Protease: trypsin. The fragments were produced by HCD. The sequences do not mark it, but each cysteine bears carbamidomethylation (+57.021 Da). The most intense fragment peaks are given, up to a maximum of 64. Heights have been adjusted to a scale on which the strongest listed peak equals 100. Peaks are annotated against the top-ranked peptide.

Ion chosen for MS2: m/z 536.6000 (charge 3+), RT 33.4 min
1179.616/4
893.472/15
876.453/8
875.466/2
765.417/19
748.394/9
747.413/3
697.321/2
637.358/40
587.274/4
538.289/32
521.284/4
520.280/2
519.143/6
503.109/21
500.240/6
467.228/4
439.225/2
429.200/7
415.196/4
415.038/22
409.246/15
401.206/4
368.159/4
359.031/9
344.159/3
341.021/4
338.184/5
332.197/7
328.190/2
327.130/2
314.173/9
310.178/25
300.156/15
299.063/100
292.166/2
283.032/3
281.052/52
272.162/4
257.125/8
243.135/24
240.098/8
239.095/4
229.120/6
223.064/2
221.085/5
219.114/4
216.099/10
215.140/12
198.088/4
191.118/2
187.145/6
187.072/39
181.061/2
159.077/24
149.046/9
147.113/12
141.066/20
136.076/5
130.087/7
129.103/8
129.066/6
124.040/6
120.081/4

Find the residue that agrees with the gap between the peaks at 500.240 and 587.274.
The distance between the peaks is 87.034, which fits the residue mass of serine (S), 87.032.

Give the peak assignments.
129.10 y1-H2O
130.09 y1-NH3
136.08 imm. Y
147.11 y1
159.08 a2
187.07 b2
198.09 internal-SQ-H2O
215.14 internal-EL-CO
216.10 internal-SQ
229.12 internal-VE
243.14 internal-EL
257.13 internal-QQ
272.16 a3
292.17 y2-H2O
300.16 b3
310.18 y2
314.17 internal-LEA
328.19 internal-VEV
344.16 internal-SQQ
401.21 a4
409.25 y3
415.20 internal-ASQQ
429.20 b4
500.24 b5
520.28 y4-H2O
538.29 y4
587.27 b6
637.36 y5
697.32 b7-H2O
747.41 y6-H2O
748.39 y6-NH3
765.42 y6
875.47 y7-H2O
876.45 y7-NH3
893.47 y7
1179.62 y10

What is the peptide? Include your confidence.
GELEASQQQVEVYK
Match confidence: 90%
Could also be: nothing close

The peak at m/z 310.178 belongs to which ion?
The ion y2 accounts for m/z 310.178: the last 2 residues (YK), charge 1+.

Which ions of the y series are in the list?
y1, y2, y3, y4, y5, y6, y7 and y10.